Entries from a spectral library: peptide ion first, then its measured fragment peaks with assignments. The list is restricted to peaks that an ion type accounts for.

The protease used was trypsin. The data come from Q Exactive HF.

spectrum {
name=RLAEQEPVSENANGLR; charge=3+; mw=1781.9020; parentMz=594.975
(169.133,160) "int(PV-CO)";
(175.118,314) "y1";
(197.127,75) "int(PV)";
(341.227,83) "b3";
(470.275,251) "b4";
(528.777,66) "y10^2+";
(598.333,286) "b5";
(644.344,193) "y6";
(699.373,240) "a6";
(710.343,73) "b6-NH3";
(727.374,999) "b6";
(773.387,112) "y7";
(843.394,104) "y8-NH3";
(860.417,794) "y8";
(895.492,112) "a8";
(923.492,86) "b8";
(959.488,149) "y9";
(1056.528,151) "y10"
}
Certainty: 0.99